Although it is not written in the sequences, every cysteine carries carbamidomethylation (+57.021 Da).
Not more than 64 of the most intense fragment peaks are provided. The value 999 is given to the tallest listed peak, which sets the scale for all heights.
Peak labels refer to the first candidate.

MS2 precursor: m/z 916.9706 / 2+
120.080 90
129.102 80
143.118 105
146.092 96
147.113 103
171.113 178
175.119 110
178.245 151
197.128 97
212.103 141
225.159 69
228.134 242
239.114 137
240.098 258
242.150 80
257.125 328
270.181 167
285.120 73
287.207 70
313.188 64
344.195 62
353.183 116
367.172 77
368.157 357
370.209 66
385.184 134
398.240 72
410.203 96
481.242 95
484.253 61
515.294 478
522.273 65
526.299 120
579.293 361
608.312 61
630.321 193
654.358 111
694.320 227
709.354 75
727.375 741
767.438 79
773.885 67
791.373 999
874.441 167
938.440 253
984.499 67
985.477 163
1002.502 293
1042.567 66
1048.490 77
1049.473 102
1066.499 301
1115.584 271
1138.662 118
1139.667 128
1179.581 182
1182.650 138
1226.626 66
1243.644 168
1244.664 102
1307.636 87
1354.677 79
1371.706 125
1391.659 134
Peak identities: 175.119 (y1) | 522.273 (y4) | 579.293 (y5) | 694.320 (y6) | 791.373 (y7) | 938.440 (y8) | 1066.499 (y9) | 1179.581 (y10) | 1307.636 (y11) | 171.113 (b2) | 270.181 (b3) | 398.240 (b4) | 526.299 (b5) | 654.358 (b6) | 767.438 (b7) | 1042.567 (b9) | 515.294 (y5-CH4SO) | 630.321 (y6-CH4SO) | 727.375 (y7-CH4SO) | 874.441 (y8-CH4SO) | 1002.502 (y9-CH4SO) | 1048.490 (y9-H2O) | 1049.473 (y9-NH3) | 1115.584 (y10-CH4SO) | 1243.644 (y11-CH4SO) | 1371.706 (y12-CH4SO) | 709.354 (y12-H2O^2+) | 143.118 (a2) | 370.209 (QQI internal) | 385.184 (QQQ internal) | 484.253 (VQQQ internal) | 120.080 (imm(F))
Proposed peptides: {"GLVQQQIQFPDGSM[Oxidation]IR": "confident"}
PTMs: oxidation on M14; Chemical formula: C79H129N23O25S; Error: +0.9 ppm; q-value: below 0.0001; Observed mass: 1831.927 Da; Residues the ladder does not order: G1-L2, S13-I15

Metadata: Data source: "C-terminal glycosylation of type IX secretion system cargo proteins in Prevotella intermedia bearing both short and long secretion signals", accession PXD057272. The sample was prepared from Prevotella intermedia ATCC 25611 = DSM 20706. Conditions of this sample: strain: ATCC 25611; medium: brain-heart infusion and tryptic soy broth with hemin, vitamin K and cysteine; time: 24 h growth. The peptides come from proteins digested with trypsin. Run on Orbitrap Fusion Lumos.